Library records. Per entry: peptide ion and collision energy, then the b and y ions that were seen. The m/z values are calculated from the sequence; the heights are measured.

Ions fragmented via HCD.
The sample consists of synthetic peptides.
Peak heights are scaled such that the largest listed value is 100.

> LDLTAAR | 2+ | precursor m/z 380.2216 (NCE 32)
175.119|39.1 [y1]
229.118|29.8 [b2]
246.156|7.4 [y2]
317.193|30.4 [y3]
418.241|68.9 [y4]
531.325|100.0 [y5]
646.352|80.7 [y6]

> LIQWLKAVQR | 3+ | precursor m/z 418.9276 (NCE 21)
175.119|0.8 [y1]
201.627|0.1 [y3²⁺]
227.175|12.4 [b2]
237.145|0.2 [y4²⁺]
301.193|1.9 [y5²⁺]
303.178|1.1 [y2]
355.234|2.2 [b3]
357.735|1.4 [y6²⁺]
391.750|0.4 [b6²⁺]
402.246|1.7 [y3]
427.268|0.6 [b7²⁺]
450.774|11.8 [y7²⁺]
473.283|4.1 [y4]
514.804|100.0 [y8²⁺]
541.313|1.1 [b4]
571.346|35.3 [y9²⁺]
601.378|2.3 [y5]
654.397|0.7 [b5]
714.462|1.8 [y6]
853.529|0.2 [b7]
900.541|0.8 [y7]

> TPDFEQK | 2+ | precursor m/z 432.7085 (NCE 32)
147.113|25.6 [y1]
199.108|10.3 [b2]
275.171|8.1 [y2]
314.135|3.6 [b3]
382.185|100.0 [y6²⁺]
461.203|6.1 [b4]
551.282|14.9 [y4]
666.309|33.2 [y5]
763.362|19.0 [y6]

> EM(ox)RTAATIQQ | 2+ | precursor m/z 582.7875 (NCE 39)
147.076|100.0 [y1]
275.135|18.7 [y2]
277.085|1.2 [b2]
303.139|3.3 [b5²⁺]
338.658|4.7 [b6²⁺]
388.219|1.5 [y3]
389.182|4.0 [b7²⁺]
433.186|6.1 [b3]
534.234|3.0 [b4]
605.271|8.2 [b5]
676.308|24.7 [b6]
777.356|72.3 [b7]
888.490|1.7 [y8]
890.440|22.2 [b8]
1018.499|6.5 [b9]

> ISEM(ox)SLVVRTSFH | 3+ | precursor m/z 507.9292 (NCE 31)
156.077|66.2 [y1]
201.123|20.6 [b2]
303.145|9.9 [y2]
324.167|1.4 [y5²⁺]
330.166|1.0 [b3]
373.701|5.9 [y6²⁺]
390.177|2.9 [y3]
423.235|10.8 [y7²⁺]
477.201|1.7 [b4]
479.777|8.4 [y8²⁺]
491.225|5.3 [y4]
523.293|28.9 [y9²⁺]
564.233|2.8 [b5]
596.811|41.1 [y10²⁺]
610.321|0.9 [b11²⁺]
647.326|14.7 [y5]
661.332|27.5 [y11²⁺]
704.848|100.0 [y12²⁺]
746.394|29.9 [y6]
845.463|35.1 [y7]
958.547|10.4 [y8]
1045.579|24.0 [y9]
1192.614|2.1 [y10]

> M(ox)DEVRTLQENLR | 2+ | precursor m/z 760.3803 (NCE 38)
175.119|54.2 [y1]
263.070|10.4 [b2]
288.203|9.7 [y2]
392.112|9.3 [b3]
402.246|28.9 [y3]
515.294|8.2 [y8²⁺]
531.289|14.0 [y4]
564.828|80.9 [y9²⁺]
629.349|100.0 [y10²⁺]
659.347|20.2 [y5]
686.863|26.7 [y11²⁺]
772.431|27.3 [y6]
861.413|1.9 [b7]
873.479|47.2 [y7]
1118.515|1.9 [b9]

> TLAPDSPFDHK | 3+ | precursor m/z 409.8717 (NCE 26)
147.113|7.2 [y1]
215.139|37.7 [b2]
284.172|21.9 [y2]
286.176|10.8 [b3]
322.164|12.1 [y5²⁺]
365.680|8.6 [y6²⁺]
399.199|5.3 [y3]
423.193|2.4 [y7²⁺]
471.719|100.0 [y8²⁺]
507.238|65.9 [y9²⁺]
546.267|5.4 [y4]
563.780|2.8 [y10²⁺]
643.320|22.7 [y5]
730.352|16.1 [y6]
845.379|16.7 [y7]
942.432|5.8 [y8]

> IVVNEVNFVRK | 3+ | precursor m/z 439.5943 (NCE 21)
147.113|0.7 [y1]
213.160|14.8 [b2]
303.214|0.5 [y2]
312.228|0.8 [b3]
332.200|0.5 [y5²⁺]
381.735|1.0 [y6²⁺]
402.282|0.6 [y3]
426.271|0.3 [b4]
446.256|1.2 [y7²⁺]
503.277|9.8 [y8²⁺]
549.351|1.3 [y4]
552.812|100.0 [y9²⁺]
555.314|1.4 [b5]
602.346|26.7 [y10²⁺]
663.394|2.9 [y5]
762.462|1.3 [y6]
891.505|1.0 [y7]
1005.548|0.5 [y8]

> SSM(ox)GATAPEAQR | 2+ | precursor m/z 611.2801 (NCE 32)
175.071|3.7 [b2]
175.119|8.8 [y1]
303.178|4.4 [y2]
322.107|4.9 [b3]
374.215|10.6 [y3]
379.128|7.1 [b4]
450.165|6.1 [b5]
503.257|3.4 [y4]
524.248|4.1 [y10²⁺]
600.310|99.1 [y5]
671.347|50.1 [y6]
772.395|100.0 [y7]
843.432|21.9 [y8]
900.453|83.0 [y9]
1047.489|2.1 [y10]

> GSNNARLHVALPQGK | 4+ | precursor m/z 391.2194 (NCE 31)
145.061|13.3 [b2]
147.113|27.3 [y1]
204.134|27.5 [y2]
215.126|12.4 [y4²⁺]
259.104|3.4 [b3]
332.193|10.6 [y3]
357.188|1.6 [b7²⁺]
425.718|26.3 [b8²⁺]
429.246|100.0 [y4]
435.258|2.6 [y12³⁺]
473.272|20.2 [y13³⁺]
475.252|13.5 [b9²⁺]
510.770|13.9 [b10²⁺]
542.330|14.8 [y5]
559.843|2.4 [y10²⁺]
567.312|4.4 [b11²⁺]
595.362|6.0 [y11²⁺]
613.367|29.6 [y6]
652.383|8.9 [y12²⁺]
709.405|1.9 [y13²⁺]
712.435|13.9 [y7]
713.369|2.3 [b7]
850.428|2.9 [b8]

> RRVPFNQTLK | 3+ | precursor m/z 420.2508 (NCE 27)
147.113|37.2 [y1]
157.108|1.9 [b2²⁺]
206.643|1.3 [b3²⁺]
260.197|7.5 [y2]
302.177|0.4 [y5²⁺]
313.210|0.3 [b2]
328.703|2.9 [b5²⁺]
361.245|2.0 [y3]
385.725|11.7 [b6²⁺]
412.278|0.7 [b3]
424.237|2.2 [y7²⁺]
449.754|33.3 [b7²⁺]
489.303|1.5 [y4]
500.278|100.0 [b8²⁺]
556.820|88.0 [b9²⁺]
603.346|5.3 [y5]
750.414|1.3 [y6]
847.467|1.7 [y7]
999.548|0.5 [b8]

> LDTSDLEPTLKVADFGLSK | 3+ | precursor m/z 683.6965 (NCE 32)
147.113|14.4 [y1]
229.118|100.0 [b2]
234.145|43.7 [y2]
330.166|11.6 [b3]
347.229|5.6 [y3]
404.250|9.5 [y4]
417.198|11.8 [b4]
482.777|5.5 [y9²⁺]
532.225|9.0 [b5]
551.319|44.5 [y5]
589.843|3.4 [y11²⁺]
607.319|1.1 [b11²⁺]
638.369|91.6 [y12²⁺]
645.309|0.8 [b6]
666.346|12.6 [y6]
702.890|13.5 [y13²⁺]
737.383|22.9 [y7]
759.432|19.7 [y14²⁺]
774.352|1.3 [b7]
816.946|28.1 [y15²⁺]
836.451|27.9 [y8]
860.462|32.6 [y16²⁺]
910.986|31.3 [y17²⁺]
964.546|16.9 [y9]
968.499|18.5 [y18²⁺]
972.452|1.1 [b9]
1077.630|6.0 [y10]
1178.678|3.5 [y11]
1275.731|40.9 [y12]
1404.773|5.2 [y13]
1517.857|0.6 [y14]

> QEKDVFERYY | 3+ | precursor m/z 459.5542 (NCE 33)
182.081|48.6 [y1]
251.119|3.3 [b4²⁺]
315.648|1.9 [y4²⁺]
345.145|5.7 [y2]
389.182|4.8 [y5²⁺]
501.246|33.8 [y3]
560.277|2.6 [y8²⁺]
598.291|2.1 [b9²⁺]
600.299|2.7 [b5]
630.288|100.0 [y4]
777.357|57.7 [y5]
876.410|8.8 [b7]
876.425|8.8 [y6]
991.452|9.6 [y7]

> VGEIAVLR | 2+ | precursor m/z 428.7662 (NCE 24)
157.097|38.3 [b2]
175.119|7.3 [y1]
229.658|2.1 [y4²⁺]
286.140|56.0 [b3]
286.200|3.6 [y5²⁺]
288.203|22.2 [y2]
350.721|1.7 [y6²⁺]
379.232|0.7 [y7²⁺]
387.271|25.2 [y3]
399.224|7.3 [b4]
458.309|100.0 [y4]
470.261|3.9 [b5]
569.329|1.0 [b6]
571.393|57.9 [y5]
682.413|2.2 [b7]
700.435|33.0 [y6]
757.457|93.6 [y7]